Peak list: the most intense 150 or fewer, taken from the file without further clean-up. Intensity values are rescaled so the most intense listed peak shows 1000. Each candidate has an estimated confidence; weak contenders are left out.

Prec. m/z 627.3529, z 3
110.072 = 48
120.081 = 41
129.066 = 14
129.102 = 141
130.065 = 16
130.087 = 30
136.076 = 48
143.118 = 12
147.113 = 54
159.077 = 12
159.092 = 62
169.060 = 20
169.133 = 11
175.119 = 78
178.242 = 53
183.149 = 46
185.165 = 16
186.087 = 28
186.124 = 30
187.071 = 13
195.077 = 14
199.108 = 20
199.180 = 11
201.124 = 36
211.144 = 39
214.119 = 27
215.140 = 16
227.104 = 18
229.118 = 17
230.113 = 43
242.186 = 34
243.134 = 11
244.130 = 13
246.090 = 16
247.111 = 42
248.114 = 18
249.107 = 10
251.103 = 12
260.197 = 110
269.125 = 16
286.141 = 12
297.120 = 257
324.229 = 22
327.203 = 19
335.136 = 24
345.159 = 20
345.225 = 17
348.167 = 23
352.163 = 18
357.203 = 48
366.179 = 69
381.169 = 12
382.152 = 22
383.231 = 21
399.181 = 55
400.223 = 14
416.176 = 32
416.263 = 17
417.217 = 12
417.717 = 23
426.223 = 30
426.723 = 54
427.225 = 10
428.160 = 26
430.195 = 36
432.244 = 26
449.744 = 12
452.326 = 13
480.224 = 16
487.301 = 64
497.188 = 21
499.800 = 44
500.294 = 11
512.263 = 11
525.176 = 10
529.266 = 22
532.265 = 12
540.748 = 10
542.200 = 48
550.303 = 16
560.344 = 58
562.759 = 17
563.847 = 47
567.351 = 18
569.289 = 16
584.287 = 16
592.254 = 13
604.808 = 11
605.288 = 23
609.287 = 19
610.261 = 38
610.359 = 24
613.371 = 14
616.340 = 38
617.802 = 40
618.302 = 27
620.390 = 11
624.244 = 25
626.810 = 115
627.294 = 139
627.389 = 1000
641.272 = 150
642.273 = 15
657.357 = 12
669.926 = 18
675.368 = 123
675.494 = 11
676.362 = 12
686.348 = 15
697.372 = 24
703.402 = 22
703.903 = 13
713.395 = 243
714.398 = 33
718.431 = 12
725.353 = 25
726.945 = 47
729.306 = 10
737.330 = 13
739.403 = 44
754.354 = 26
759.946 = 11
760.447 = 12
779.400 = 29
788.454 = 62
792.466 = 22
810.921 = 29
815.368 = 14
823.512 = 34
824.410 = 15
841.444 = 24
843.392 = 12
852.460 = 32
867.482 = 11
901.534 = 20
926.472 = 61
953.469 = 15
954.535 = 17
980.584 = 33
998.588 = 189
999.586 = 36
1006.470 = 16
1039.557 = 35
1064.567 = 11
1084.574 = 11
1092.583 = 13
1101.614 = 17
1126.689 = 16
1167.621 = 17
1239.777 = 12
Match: (-17.03)-QGQMNVLKPLIDKGDIK (0.90)
Modified residues: cyclisation to pyroglutamate on the N-terminus
Chemical formula: C83H142N22O25S
Monoisotopic mass: 1879.0237 Da
Precursor error: +7.0 ppm
Matched intensity: 33%
Bond coverage: 14 of 16
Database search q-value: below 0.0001
From protein: D-xylose-binding periplasmic protein (Moth_2022, Q2RGX1)
Residues: 189-205
Precursor neutral mass: 1879.037 Da
Order taken from the database: Q1-G2, G14-D15
Fragment assignments: 147.113 [y1] | 260.197 [y2] | 432.244 [y4] | 560.344 [y5] | 675.368 [y6] | 788.454 [y7] | 901.534 [y8] | 998.588 [y9] | 499.800 [y9++] | 1126.689 [y10] | 563.847 [y10++] | 1239.777 [y11] | 620.390 [y11++] | 669.926 [y12++] | 726.945 [y13++] | 792.466 [y14++] | 169.060 [b2] | 297.120 [b3] | 428.160 [b4] | 542.200 [b5] | 641.272 [b6] | 754.354 [b7] | 1092.583 [b10] | 810.921 [b15++] | 129.102 [y1-H2O] | 130.087 [y1-NH3] | 242.186 [y2-H2O] | 657.357 [y6-H2O] | 980.584 [y9-H2O] | 718.431 [y13-NH3++] | 525.176 [b5-NH3] | 624.244 [b6-NH3] | 737.330 [b7-NH3] | 269.125 [a3] | 286.141 [internal GDI] | 324.229 [internal PLI] | 327.203 [internal NVL] | 345.159 [internal MNV] | 416.176 [internal DKGD] | 452.326 [internal LKPL] | 567.351 [internal PLIDK] | 642.273 [b6 M+1] | 999.586 [y9 M+1]
Further peaks fit a co-eluting peptide: TQLLDHAFLQPEAAVAR (3+, m/z 627.34): 175.119 [y1] | 230.113 [b2] | 345.225 [y3] | 416.263 [y4] | 487.301 [y5] | 616.340 [y6] | 713.395 [y7] | 926.472 [b8] | 954.535 [y9] | 1039.557 [b9] | 1101.614 [y10] | 1167.621 [b10]

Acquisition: The origin of the sample is Moorella thermoacetica ATCC 39073. Recorded for this sample: strain: ATCC 39073. Proteins were proteolysed with trypsin. Precursors were fragmented using HCD; instrument: Orbitrap Fusion Lumos.